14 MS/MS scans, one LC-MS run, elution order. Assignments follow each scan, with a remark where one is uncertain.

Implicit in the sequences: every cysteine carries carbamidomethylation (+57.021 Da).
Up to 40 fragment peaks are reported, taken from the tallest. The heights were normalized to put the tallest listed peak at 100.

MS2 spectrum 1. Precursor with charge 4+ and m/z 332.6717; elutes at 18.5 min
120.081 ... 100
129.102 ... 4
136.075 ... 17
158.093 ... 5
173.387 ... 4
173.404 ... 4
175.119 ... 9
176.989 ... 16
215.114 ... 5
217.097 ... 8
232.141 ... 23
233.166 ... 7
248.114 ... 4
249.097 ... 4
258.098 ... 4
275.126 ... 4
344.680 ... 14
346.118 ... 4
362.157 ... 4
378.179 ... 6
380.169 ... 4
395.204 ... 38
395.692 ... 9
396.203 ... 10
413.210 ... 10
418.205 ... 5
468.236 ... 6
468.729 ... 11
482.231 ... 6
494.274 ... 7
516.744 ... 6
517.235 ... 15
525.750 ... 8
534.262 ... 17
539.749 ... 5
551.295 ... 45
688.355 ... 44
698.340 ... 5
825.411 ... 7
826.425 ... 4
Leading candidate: LFNQHHGVYGR
Reliability: 0.99
Molecular formula: C60H86N20O15 | Calculated monoisotopic mass: 1326.6582 Da | Neutral mass: 1326.658 Da
Annotation: 120.081 imm. F; 136.075 imm. Y; 158.093 y1-NH3; 175.119 y1; 215.114 y2-NH3; 232.141 y2; 233.166 a2; 275.126 internal HH; 344.680 y6²⁺; 378.179 y3-NH3; 380.169 internal NQH; 395.204 y3; 413.210 y7²⁺; 468.729 y8-NH3²⁺; 494.274 y4; 525.750 y9-NH3²⁺; 534.262 y9²⁺; 551.295 y5; 688.355 y6; 825.411 y7

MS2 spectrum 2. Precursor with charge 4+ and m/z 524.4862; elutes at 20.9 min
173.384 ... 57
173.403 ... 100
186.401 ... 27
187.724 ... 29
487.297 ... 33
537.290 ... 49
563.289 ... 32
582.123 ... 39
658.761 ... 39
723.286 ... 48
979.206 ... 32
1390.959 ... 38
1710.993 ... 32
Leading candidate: SYGSMHHAAMADGELTTSTK
Reliability: 0.60
Neutral mass: 2093.916 Da
Annotation: 537.290 y5; 658.761 b13²⁺; 723.286 b14²⁺

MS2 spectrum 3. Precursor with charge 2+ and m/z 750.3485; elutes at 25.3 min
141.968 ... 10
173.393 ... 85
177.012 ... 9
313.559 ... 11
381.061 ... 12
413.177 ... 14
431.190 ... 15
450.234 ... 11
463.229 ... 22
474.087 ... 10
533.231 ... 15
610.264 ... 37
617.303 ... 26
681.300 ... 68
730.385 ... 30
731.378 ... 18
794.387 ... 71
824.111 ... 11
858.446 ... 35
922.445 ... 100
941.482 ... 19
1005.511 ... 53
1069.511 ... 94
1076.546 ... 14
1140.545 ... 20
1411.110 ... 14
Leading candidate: GTSNAFQLAM(ox)SSNR
Reliability: 0.99
Molecular formula: C60H98N20O23S | Calculated monoisotopic mass: 1498.6834 Da | Neutral mass: 1498.682 Da
Annotation: 413.177 b5-H2O; 431.190 b5; 463.229 y4; 610.264 y5; 617.303 y6-CH4SO; 681.300 y6; 730.385 y7-CH4SO; 794.387 y7; 858.446 y8-CH4SO; 922.445 y8; 1005.511 y9-CH4SO; 1069.511 y9; 1076.546 y10-CH4SO; 1140.545 y10

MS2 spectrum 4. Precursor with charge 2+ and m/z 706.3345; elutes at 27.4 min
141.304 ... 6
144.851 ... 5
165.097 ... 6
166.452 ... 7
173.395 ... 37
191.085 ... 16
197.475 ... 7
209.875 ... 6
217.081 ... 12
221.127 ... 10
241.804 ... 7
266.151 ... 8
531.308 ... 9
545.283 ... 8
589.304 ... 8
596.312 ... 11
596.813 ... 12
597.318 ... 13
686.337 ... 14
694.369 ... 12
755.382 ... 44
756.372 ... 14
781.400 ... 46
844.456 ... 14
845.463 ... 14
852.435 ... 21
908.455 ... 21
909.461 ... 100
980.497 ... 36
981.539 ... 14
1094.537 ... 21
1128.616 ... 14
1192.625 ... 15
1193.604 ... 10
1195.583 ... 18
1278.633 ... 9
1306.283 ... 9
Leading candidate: SETNAGASYAWVR
Reliability: 0.99
Molecular formula: C61H90N18O21 | Calculated monoisotopic mass: 1410.6528 Da | Neutral mass: 1410.654 Da
Annotation: 217.081 b2; 531.308 y4; 694.369 y5; 781.400 y6; 852.435 y7; 909.461 y8; 980.497 y9; 1094.537 y10; 1195.583 y11

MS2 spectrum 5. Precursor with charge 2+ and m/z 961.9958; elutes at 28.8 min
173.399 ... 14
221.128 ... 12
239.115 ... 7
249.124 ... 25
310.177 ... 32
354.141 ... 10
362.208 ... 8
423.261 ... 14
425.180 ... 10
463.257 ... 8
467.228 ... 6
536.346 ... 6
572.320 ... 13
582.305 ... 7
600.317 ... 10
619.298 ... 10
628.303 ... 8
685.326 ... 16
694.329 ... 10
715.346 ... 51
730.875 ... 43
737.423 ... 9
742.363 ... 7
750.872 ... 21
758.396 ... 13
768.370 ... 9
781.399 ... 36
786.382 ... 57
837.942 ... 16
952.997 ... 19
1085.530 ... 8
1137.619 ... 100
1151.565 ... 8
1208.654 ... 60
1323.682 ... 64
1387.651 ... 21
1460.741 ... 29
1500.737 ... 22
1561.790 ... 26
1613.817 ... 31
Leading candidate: TFITHDAPTTTSNLLYK
Reliability: 0.99
Molecular formula: C87H135N21O28 | Calculated monoisotopic mass: 1921.9785 Da | Neutral mass: 1921.977 Da
Annotation: 221.128 a2; 239.115 internal TH; 249.124 b2; 310.177 y2; 354.141 internal THD; 362.208 b3; 423.261 y3; 425.180 internal THDA; 463.257 b4; 467.228 internal ITHD; 536.346 y4; 572.320 a5; 582.305 b5-H2O; 600.317 b5; 628.303 b12-H2O²⁺; 685.326 b13-H2O²⁺; 694.329 b13²⁺; 715.346 b6; 730.875 y13²⁺; 737.423 y6; 742.363 b14-NH3²⁺; 750.872 b14²⁺; 768.370 b7-H2O; 781.399 y14²⁺; 786.382 b7; 837.942 y15²⁺; 952.997 precursor-H2O²⁺; 1085.530 b10; 1137.619 y10; 1208.654 y11; 1323.682 y12; 1387.651 b13; 1460.741 y13; 1500.737 b14; 1561.790 y14; 1613.817 b15

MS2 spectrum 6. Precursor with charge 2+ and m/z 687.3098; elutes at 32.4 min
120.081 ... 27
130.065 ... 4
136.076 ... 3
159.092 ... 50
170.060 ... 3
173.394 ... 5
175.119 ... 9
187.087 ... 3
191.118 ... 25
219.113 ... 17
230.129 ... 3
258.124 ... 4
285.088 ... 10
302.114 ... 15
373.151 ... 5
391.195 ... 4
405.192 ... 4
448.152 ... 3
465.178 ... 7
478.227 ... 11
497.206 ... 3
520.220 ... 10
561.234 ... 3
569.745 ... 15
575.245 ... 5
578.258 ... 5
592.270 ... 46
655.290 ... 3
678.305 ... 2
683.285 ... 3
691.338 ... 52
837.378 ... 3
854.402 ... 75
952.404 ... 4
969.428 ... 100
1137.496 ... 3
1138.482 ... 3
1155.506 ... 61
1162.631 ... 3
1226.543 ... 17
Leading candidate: FAWDYVNSTDR
Reliability: 0.99
Molecular formula: C62H84N16O20 | Calculated monoisotopic mass: 1372.6048 Da | Neutral mass: 1372.605 Da
Annotation: 120.081 imm. F; 136.076 imm. Y; 159.092 imm. W; 175.119 y1; 191.118 a2; 219.113 b2; 230.129 internal AW-CO; 258.124 internal AW; 302.114 internal WD; 373.151 internal AWD; 391.195 y3; 405.192 b3; 465.178 internal WDY; 478.227 y4; 520.220 b4; 569.745 y9-NH3²⁺; 575.245 y5-NH3; 578.258 y9²⁺; 592.270 y5; 655.290 a5; 678.305 precursor-H2O²⁺; 683.285 b5; 691.338 y6; 837.378 y7-NH3; 854.402 y7; 952.404 y8-NH3; 969.428 y8; 1137.496 y9-H2O; 1138.482 y9-NH3; 1155.506 y9; 1226.543 y10

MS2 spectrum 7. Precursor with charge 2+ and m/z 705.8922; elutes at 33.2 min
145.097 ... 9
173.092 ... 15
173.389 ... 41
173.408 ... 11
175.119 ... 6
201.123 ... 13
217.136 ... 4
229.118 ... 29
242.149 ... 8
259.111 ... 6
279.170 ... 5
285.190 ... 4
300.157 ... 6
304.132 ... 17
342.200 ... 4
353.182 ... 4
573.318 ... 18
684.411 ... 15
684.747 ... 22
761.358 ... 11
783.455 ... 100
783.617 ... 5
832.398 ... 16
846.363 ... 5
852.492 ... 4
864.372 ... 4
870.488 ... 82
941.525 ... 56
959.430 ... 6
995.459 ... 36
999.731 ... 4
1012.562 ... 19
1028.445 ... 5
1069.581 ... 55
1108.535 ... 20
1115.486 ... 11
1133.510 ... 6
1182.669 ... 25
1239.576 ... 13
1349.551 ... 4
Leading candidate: VELGAASPLPVMAR
Reliability: 0.99
Molecular formula: C62H107N17O18S | Calculated monoisotopic mass: 1409.7701 Da | Neutral mass: 1409.770 Da
Annotation: 175.119 y1; 201.123 a2; 229.118 b2; 242.149 internal LGA; 300.157 internal ELG; 342.200 b3; 573.318 y5; 783.455 y7; 870.488 y8; 941.525 y9; 1012.562 y10; 1069.581 y11; 1182.669 y12

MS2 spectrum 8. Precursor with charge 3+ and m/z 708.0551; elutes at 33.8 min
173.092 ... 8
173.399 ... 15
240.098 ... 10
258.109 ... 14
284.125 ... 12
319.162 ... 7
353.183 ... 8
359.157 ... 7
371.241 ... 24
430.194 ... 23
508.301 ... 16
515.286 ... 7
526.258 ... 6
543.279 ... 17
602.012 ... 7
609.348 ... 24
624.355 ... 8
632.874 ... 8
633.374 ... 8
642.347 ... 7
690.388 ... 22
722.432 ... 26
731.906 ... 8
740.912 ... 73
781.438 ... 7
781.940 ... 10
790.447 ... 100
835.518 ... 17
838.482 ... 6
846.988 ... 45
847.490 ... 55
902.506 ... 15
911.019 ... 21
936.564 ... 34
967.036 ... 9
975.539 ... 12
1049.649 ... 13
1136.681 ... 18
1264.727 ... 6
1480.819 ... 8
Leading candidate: ATEQIVTDQSLTLLTHPVR
Reliability: 0.99
Molecular formula: C92H156N26O31 | Calculated monoisotopic mass: 2121.1430 Da | Neutral mass: 2121.143 Da
Annotation: 173.092 b2; 240.098 internal EQ-H2O; 258.109 internal EQ; 284.125 b3-H2O; 359.157 internal TEQ; 371.241 y3; 430.194 b4; 508.301 y4; 515.286 a5; 543.279 b5; 609.348 y5; 624.355 y11-NH3²⁺; 632.874 y11²⁺; 633.374 y11²⁺ 13C; 642.347 b6; 690.388 y12²⁺; 722.432 y6; 731.906 y13-H2O²⁺; 740.912 y13²⁺; 781.438 y14-H2O²⁺; 781.940 y14-NH3²⁺; 790.447 y14²⁺; 835.518 y7; 838.482 y15-NH3²⁺; 846.988 y15²⁺; 847.490 y15²⁺ 13C; 902.506 y16-NH3²⁺; 911.019 y16²⁺; 936.564 y8; 975.539 y17²⁺; 1049.649 y9; 1136.681 y10; 1480.819 y13

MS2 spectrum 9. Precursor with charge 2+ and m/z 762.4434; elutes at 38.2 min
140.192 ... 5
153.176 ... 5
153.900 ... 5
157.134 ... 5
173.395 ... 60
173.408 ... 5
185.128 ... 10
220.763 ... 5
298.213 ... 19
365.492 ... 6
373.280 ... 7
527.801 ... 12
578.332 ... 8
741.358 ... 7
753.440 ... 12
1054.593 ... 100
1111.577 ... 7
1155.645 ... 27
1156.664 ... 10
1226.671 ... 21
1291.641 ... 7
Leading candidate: ALLATPEQLEVLAR
Reliability: 0.90
Molecular formula: C68H118N18O21 | Calculated monoisotopic mass: 1522.8719 Da | Neutral mass: 1522.872 Da
Annotation: 157.134 a2; 185.128 b2; 298.213 b3; 527.801 y9²⁺; 578.332 y10²⁺; 753.440 precursor-H2O²⁺; 1054.593 y9; 1155.645 y10; 1226.671 y11

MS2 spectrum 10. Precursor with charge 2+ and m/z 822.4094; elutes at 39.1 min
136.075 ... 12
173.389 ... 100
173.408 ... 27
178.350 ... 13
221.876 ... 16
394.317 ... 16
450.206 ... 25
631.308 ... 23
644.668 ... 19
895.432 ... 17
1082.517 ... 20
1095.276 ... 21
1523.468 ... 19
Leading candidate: (ac)-MIYLHELAPNEGSK
Reliability: 0.60
Neutral mass: 1642.804 Da
Annotation: 136.075 imm. Y; 450.206 b3; 631.308 y6

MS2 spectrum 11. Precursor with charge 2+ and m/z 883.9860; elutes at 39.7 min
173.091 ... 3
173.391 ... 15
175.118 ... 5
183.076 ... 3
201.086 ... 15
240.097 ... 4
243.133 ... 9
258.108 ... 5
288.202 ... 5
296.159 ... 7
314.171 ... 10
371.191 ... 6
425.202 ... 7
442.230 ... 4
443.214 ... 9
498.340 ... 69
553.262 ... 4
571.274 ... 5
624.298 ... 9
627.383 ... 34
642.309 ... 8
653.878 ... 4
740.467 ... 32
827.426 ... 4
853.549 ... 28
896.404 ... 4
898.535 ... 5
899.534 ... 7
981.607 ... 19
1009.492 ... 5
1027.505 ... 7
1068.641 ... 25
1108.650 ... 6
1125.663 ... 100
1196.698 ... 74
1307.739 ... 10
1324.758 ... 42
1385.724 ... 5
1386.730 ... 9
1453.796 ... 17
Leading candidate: EALEQAGSQLLEPILR
Reliability: 0.99
Molecular formula: C77H131N21O26 | Calculated monoisotopic mass: 1765.9574 Da | Neutral mass: 1765.957 Da
Annotation: 173.091 a2; 175.118 y1; 183.076 b2-H2O; 201.086 b2; 240.097 internal EQ-H2O; 243.133 internal LE; 258.108 internal EQ; 288.202 y2; 296.159 b3-H2O; 314.171 b3; 371.191 internal LEQ; 425.202 b4-H2O; 442.230 internal ALEQ; 443.214 b4; 498.340 y4; 553.262 b5-H2O; 571.274 b5; 624.298 b6-H2O; 627.383 y5; 642.309 b6; 653.878 y12-H2O²⁺; 740.467 y6; 853.549 y7; 896.404 b9-H2O; 981.607 y8; 1009.492 b10-H2O; 1027.505 b10; 1068.641 y9; 1125.663 y10; 1196.698 y11; 1307.739 y12-NH3; 1324.758 y12; 1453.796 y13

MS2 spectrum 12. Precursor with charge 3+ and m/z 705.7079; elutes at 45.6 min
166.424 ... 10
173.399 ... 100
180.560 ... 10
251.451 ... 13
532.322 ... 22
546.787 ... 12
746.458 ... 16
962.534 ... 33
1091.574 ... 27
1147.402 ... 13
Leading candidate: QGVAGLAADQLETDLTPLFR
Reliability: 0.60
Neutral mass: 2114.102 Da
Annotation: 532.322 y4; 746.458 y6; 962.534 y8; 1091.574 y9

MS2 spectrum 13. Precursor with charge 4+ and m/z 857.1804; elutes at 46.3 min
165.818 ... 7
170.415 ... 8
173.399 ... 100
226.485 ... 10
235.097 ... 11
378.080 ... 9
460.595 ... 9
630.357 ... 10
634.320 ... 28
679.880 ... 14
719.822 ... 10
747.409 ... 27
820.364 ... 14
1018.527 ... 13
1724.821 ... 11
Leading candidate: AAHPVLLEPIM(ox)AVEVVTPDDYMGDVIGDLSSR
Reliability: 0.60
Neutral mass: 3424.692 Da
Annotation: 630.357 b12²⁺; 634.320 y6; 679.880 b13²⁺; 747.409 y7; 820.364 y15²⁺; 1018.527 y10

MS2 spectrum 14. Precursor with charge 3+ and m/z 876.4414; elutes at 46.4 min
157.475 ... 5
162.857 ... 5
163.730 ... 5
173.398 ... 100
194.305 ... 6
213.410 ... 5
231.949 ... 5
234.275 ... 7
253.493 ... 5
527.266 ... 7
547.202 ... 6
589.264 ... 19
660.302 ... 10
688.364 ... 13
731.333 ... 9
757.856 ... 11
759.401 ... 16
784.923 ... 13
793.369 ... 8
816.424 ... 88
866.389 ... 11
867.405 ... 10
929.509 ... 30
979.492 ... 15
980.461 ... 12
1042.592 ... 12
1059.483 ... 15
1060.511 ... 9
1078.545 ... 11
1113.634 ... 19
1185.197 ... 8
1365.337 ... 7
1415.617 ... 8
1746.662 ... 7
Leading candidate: GEAM(ox)AIAAEAQPGAMVALLGADLDVAR
Reliability: 0.90
Molecular formula: C111H187N31O38S2 | Calculated monoisotopic mass: 2626.3095 Da | Neutral mass: 2626.302 Da
Annotation: 527.266 internal PGAMVA; 589.264 b6; 660.302 b7; 688.364 y6; 731.333 b8; 759.401 y7; 784.923 y16²⁺; 816.424 y8; 929.509 y9; 1042.592 y10; 1059.483 b11; 1113.634 y11; 1415.617 b15

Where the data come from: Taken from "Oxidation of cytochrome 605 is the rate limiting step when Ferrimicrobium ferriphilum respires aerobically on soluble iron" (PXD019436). Sample: Ferrimicrobium acidiphilum DSM 19497. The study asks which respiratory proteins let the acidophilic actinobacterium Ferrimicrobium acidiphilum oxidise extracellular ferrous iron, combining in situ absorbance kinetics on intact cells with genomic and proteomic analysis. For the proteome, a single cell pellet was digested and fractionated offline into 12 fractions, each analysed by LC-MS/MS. Experimental condition: run type: fraction series; strain: DSM 19497; material: cells; fraction: basic reverse phase fraction 11. Digestion protease: trypsin. For these measurements the instrument was Orbitrap Fusion and fragmentation was done by HCD.